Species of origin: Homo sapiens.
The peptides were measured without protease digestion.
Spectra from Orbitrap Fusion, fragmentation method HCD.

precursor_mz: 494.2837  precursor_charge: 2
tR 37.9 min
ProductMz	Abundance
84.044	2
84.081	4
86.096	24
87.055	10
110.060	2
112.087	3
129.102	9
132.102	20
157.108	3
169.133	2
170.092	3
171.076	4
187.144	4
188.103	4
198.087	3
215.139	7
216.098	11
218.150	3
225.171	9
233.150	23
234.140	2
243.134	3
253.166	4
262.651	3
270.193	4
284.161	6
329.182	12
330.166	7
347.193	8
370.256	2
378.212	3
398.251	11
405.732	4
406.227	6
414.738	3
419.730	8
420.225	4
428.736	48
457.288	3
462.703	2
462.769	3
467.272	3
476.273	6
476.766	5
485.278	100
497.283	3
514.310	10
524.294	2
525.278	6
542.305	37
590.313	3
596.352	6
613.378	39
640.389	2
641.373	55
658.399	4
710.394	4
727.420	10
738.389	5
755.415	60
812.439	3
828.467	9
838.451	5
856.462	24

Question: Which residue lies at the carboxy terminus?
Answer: It is leucine or isoleucine (L/I).

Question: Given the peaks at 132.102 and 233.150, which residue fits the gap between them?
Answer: Gap 101.048: threonine (T), residue mass 101.048.

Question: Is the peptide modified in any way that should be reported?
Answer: No reportable modification.

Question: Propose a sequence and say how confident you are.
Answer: RLQSGVNTL (confidence 99%)

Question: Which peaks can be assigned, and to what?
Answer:
Imm-Q-NH3	84.044
Imm-L/I	86.096
Imm-N	87.055
Imm-R-NH3	112.087
y1+	132.102
int(QS-CO)	188.103
int(QS-H2O)	198.087
y2-H2O+	215.139
int(QS)	216.098
y2+	233.150
b4-H2O++	234.140
b2-NH3+	253.166
b5-H2O++	262.651
b2+	270.193
y3-H2O+	329.182
y3-NH3+	330.166
y3+	347.193
a3+	370.256
b7++	378.212
b3+	398.251
b8-H2O++	419.730
b8-NH3++	420.225
b8++	428.736
b4-H2O+	467.272
a5+	514.310
b5-H2O+	524.294
b5-NH3+	525.278
b5+	542.305
y6+	590.313
a6+	613.378
b6+	641.373
a7+	727.420
b7-NH3+	738.389
b7+	755.415
a8+	828.467
b8-H2O+	838.451
b8+	856.462

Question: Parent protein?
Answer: Bromodomain-containing protein 7 (BRD7, Q9NPI1), residues 377 to 385.

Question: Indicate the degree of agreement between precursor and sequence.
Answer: Calc. m/z 494.2827, error +2.0 ppm.

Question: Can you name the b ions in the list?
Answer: b2, b3, b5, b6, b7 and b8.